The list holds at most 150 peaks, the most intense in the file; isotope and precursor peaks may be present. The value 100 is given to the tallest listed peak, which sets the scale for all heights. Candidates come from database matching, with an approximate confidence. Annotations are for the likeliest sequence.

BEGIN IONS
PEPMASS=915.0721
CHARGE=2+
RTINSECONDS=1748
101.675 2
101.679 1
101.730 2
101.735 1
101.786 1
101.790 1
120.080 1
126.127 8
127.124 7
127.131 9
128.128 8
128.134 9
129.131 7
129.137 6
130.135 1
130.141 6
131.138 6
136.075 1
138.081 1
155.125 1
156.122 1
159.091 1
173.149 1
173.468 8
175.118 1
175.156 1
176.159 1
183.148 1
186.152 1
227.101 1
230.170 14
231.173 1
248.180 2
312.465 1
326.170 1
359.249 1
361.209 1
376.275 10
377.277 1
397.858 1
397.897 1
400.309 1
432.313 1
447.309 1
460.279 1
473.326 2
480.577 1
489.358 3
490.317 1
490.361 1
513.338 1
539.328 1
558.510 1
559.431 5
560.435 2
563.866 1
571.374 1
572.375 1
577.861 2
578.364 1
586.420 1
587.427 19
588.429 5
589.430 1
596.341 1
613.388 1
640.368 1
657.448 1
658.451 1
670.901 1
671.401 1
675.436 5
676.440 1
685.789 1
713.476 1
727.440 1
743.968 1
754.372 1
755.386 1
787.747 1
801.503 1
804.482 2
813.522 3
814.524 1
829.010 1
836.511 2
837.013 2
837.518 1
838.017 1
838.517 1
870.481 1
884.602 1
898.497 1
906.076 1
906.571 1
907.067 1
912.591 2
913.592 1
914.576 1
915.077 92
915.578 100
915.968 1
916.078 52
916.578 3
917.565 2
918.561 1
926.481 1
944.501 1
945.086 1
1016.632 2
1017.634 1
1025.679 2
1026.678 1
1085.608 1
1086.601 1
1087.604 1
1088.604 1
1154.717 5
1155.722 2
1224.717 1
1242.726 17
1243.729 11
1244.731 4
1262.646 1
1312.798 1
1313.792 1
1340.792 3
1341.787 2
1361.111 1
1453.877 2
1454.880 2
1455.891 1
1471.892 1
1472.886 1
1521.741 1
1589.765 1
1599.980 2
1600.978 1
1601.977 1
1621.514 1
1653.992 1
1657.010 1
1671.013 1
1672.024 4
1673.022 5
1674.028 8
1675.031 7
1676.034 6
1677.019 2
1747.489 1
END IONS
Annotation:
376.275 → y1
489.358 → y2
675.436 → y3
804.482 → y4
917.565 → y5
1016.632 → y6
1242.726 → y8
587.427 → b1
813.522 → b3
912.591 → b4
1025.679 → b5
513.338 → b5++
1154.717 → b6
577.861 → b6++
1340.792 → b7
670.901 → b7++
1453.877 → b8
727.440 → b8++
359.249 → y1-NH3
1224.717 → y8-H2O
559.431 → a1
1312.798 → a7
906.076 → precursor-H2O++
906.571 → precursor-NH3++
915.077 → precursor++
227.101 → internal PE
326.170 → internal PEV
754.372 → internal PEVLEW
159.091 → W immonium
230.170 → whole tag
126.127 → reporter
127.124 → reporter
127.131 → reporter
128.128 → reporter
128.134 → reporter
129.131 → reporter
129.137 → reporter
130.135 → reporter
130.141 → reporter
131.138 → reporter
231.173 → whole tag M+1
377.277 → y1 M+1
490.361 → y2 M+1
560.435 → a1 M+1
578.364 → b6++ M+1
588.429 → b1 M+1
589.430 → b1 M+2
671.401 → b7++ M+1
676.440 → y3 M+1
814.524 → b3 M+1
907.067 → precursor-NH3++ M+1
913.592 → b4 M+1
915.578 → precursor++ M+1
916.078 → precursor++ M+2
916.578 → precursor++ M+3
918.561 → y5 M+1
1017.634 → y6 M+1
1026.678 → b5 M+1
1155.722 → b6 M+1
1243.729 → y8 M+1
1244.731 → y8 M+2
1313.792 → a7 M+1
1341.787 → b7 M+1
1454.880 → b8 M+1
1455.891 → b8 M+2
Best hit: (tmt)-K(tmt)PEVLEWLK(tmt) 90%
Mods: a TMT 6/10/11-plex tag on the N-terminus, a TMT 6/10/11-plex tag on K1 and a TMT 6/10/11-plex tag on K9; Elemental formula: C79[13C]12H148N15[15N]3O20; Calculated mass: 1828.1431 Da; Mass error: -7.3 ppm; Intensity explained: 82%; Bond coverage: 7 of 8; Protein match: Large ribosomal subunit protein mL49 (CTHT_0020060, G0S384); Residues whose order the peaks leave open: P2-E3

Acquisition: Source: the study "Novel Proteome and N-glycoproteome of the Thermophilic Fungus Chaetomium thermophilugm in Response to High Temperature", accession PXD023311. The sample was taken from Thermochaetoides thermophila. Conditions of this sample: strain: CGMCC 3.17990; material: mycelium; medium: CCM medium; time: 3 days growth; temperature: 30, 50 and 55 °C mixed in one TMT set; fraction: 17. Proteins were cut into peptides with trypsin. The instrument in this experiment was Q Exactive Plus; ions were fragmented by HCD.